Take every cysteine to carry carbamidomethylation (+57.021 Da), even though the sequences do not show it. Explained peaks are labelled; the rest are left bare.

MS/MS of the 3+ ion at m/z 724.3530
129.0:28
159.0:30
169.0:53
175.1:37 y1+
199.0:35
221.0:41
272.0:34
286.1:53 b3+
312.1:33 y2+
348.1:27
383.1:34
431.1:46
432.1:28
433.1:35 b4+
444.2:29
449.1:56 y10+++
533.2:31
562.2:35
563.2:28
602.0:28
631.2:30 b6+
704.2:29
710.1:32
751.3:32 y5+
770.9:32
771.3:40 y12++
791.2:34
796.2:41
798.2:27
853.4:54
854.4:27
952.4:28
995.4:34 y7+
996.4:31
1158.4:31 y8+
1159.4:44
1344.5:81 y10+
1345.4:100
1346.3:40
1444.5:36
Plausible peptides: {"GDLFVVPVGEYDEYYIHR": 0.99}
Modifications: none
Molecular formula: C102H143N23O30
Intensity explained: 30%
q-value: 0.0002
From protein: Uncharacterized protein (Tery_0869, Q117Q0)
Location: 219-236
Neutral mass: 2170.037 Da

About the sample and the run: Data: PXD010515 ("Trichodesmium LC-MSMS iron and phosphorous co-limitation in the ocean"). Sample origin: Trichodesmium erythraeum IMS101. The sample: strain: IMS101. The sample was digested using trypsin. Instrument of acquisition: Orbitrap Fusion. The fragment scans are low resolution (about ±0.5 m/z).